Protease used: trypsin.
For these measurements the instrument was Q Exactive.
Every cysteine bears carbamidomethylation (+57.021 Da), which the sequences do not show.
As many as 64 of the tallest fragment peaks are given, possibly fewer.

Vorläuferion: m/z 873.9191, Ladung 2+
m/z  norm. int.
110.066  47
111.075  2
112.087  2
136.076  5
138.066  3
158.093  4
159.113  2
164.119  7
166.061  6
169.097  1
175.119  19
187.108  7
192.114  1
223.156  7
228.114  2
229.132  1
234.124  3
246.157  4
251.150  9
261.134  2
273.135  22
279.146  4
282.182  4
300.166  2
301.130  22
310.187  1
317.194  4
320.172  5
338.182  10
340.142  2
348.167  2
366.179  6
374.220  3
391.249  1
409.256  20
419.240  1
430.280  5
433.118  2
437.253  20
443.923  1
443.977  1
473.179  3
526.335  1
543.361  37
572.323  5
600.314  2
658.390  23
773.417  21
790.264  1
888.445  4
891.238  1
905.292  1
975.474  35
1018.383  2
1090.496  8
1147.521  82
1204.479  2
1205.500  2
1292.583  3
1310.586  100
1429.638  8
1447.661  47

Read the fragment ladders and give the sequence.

A precursor at m/z 873.9191 with charge 2+ means a neutral mass of 1745.824 Da.

The y ions, taken from the C-terminus, build up from water plus a proton (19.018):
y1 175.119: +156.101 = R
y2 246.157: +71.038 = A
y3 317.194: +71.037 = A
y4 430.280: +113.086 = L/I
y5 543.361: +113.081 = L/I
y6 658.390: +115.029 = D
y7 773.417: +115.027 = D
y8 888.445: +115.028 = D
y9 975.474: +87.029 = S
y10 1090.496: +115.022 = D
y11 1147.521: +57.025 = G
y12 1310.586: +163.065 = Y
y13 1447.661: +137.075 = H
MH+ - last y ion: 299.17 = perhaps L/I + W (order unknown)

For the b series, read from the N-terminus and start from a proton (1.007):
b2 187.108: +186.101 = perhaps S + V (order unknown)
b4 437.253: +250.145 = perhaps H + L/I (order unknown)
b5 600.314: +163.061 = Y
b(n) 1204.479: +604.165 = an unread stretch

The complement of y 1447.661 lies 113.07 from b 187.108: L/I

Together the steps give (186.101 Da)LHYGDSDDDLLAAR, with each open stretch written as its mass. L stands for leucine or isoleucine, which have the same mass.

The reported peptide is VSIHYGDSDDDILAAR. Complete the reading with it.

Gap 186.101 -> VS (186.100)
Its calculated mass is 1745.822 Da, and the precursor gives 1745.824.

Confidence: high, 99%
Assignments:
- 112.09: immonium R-NH3
- 136.08: immonium Y
- 158.09: y1-NH3
- 159.11: a2
- 169.10: b2-H2O
- 175.12: y1
- 187.11: b2
- 223.16: internal IH-CO
- 229.13: y2-NH3
- 246.16: y2
- 251.15: internal IH
- 273.14: internal HY-CO
- 282.18: b3-H2O
- 300.17: y3-NH3
- 301.13: internal HY
- 317.19: y3
- 320.17: internal SIH-H2O
- 338.18: internal SIH
- 409.26: a4
- 419.24: b4-H2O
- 430.28: y4
- 433.12: internal DSDD
- 437.25: b4
- 473.18: internal HYGD
- 526.34: y5-NH3
- 543.36: y5
- 572.32: a5
- 600.31: b5
- 658.39: y6
- 773.42: y7
- 888.45: y8
- 975.47: y9
- 1090.50: y10
- 1147.52: y11
- 1204.48: b11
- 1292.58: y12-H2O
- 1310.59: y12
- 1429.64: y13-H2O
- 1447.66: y13